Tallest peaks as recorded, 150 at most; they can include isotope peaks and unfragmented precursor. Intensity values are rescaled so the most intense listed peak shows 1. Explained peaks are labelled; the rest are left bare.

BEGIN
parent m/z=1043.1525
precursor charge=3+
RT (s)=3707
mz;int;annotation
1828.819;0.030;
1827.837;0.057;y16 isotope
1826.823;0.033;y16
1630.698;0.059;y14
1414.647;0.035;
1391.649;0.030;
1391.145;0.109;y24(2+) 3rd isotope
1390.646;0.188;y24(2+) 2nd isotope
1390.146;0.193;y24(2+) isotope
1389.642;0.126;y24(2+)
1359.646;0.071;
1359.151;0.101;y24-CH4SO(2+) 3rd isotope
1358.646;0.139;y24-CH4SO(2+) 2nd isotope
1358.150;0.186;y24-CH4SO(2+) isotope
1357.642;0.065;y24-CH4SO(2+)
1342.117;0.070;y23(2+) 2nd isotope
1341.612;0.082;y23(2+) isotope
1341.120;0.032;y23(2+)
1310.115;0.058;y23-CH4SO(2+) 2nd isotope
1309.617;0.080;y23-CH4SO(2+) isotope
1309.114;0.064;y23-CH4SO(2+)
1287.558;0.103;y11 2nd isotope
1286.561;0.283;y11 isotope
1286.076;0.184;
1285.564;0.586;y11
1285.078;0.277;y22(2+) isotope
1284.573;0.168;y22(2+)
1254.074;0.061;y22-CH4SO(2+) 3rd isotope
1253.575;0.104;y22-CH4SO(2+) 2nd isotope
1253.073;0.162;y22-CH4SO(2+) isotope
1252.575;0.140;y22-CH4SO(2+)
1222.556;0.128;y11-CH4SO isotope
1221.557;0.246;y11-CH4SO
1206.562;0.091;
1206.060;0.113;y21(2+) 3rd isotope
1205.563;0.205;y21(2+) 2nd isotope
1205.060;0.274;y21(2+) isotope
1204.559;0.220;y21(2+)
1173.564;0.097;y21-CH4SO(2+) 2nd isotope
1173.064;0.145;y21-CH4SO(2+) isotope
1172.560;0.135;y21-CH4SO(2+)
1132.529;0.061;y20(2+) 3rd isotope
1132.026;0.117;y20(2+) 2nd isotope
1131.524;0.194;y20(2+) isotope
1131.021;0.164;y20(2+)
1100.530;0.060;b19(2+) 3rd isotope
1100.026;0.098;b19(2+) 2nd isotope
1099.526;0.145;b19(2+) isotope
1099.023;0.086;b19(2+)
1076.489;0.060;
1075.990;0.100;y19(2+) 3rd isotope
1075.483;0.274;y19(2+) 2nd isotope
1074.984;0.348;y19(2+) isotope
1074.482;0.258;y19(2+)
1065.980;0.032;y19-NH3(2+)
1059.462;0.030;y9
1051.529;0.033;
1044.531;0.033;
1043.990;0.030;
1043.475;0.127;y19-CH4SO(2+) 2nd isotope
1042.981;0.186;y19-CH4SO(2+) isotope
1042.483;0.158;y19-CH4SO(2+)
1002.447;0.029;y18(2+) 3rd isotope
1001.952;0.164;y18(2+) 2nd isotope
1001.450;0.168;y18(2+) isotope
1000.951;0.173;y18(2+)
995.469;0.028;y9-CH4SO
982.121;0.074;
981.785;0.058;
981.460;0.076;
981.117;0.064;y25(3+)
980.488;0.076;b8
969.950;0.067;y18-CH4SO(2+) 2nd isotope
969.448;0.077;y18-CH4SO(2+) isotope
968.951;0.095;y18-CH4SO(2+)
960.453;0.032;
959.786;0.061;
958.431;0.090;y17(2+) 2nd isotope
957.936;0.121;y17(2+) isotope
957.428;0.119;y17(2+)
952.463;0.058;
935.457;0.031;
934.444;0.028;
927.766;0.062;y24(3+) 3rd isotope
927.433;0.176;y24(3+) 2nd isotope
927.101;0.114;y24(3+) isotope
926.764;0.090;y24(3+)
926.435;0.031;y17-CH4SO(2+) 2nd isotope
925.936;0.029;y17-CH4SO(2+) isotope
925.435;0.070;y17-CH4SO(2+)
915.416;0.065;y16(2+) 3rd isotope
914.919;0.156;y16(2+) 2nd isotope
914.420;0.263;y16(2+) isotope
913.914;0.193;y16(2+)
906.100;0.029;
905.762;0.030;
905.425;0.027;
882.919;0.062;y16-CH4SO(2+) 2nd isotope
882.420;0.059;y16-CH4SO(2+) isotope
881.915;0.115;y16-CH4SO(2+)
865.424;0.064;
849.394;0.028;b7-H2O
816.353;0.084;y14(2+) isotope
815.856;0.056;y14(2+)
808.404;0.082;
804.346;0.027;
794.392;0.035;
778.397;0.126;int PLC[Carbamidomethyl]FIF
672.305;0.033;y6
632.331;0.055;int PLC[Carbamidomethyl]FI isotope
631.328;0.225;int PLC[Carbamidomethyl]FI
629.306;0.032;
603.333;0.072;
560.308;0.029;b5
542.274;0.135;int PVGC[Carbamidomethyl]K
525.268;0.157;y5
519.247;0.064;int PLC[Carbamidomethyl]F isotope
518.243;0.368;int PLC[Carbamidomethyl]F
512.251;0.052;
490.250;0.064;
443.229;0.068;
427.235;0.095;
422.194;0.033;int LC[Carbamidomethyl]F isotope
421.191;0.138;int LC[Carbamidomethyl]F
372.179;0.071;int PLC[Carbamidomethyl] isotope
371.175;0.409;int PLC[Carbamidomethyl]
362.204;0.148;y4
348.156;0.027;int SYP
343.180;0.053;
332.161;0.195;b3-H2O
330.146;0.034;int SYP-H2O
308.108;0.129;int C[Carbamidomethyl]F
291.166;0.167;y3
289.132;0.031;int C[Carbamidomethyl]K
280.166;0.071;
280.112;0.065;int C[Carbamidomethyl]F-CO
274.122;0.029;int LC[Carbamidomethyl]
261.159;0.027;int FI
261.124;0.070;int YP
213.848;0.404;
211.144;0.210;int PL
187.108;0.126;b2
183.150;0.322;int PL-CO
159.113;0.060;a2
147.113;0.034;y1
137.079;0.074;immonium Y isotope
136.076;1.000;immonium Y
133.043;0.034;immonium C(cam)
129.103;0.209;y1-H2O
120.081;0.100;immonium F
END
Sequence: VSYPLC[Carbamidomethyl]FIFSSPVGC[Carbamidomethyl]KPEQQMM[Oxidation]YAGSK (85%); else VSYPLC[Carbamidomethyl]FIFSSPVGC[Carbamidomethyl]KPEQQM[Oxidation]MYAGSK (15%)
Mods: carbamidomethylation on C6, carbamidomethylation on C15 and oxidation on M22; Molecular formula: C139H211N33O41S4; Intensity explained: 87%; Cleavages seen: 19 of 26; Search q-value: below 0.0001; Precursor neutral mass: 3126.436 Da

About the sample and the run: The digest was prepared with trypsin. Fragmentation = HCD.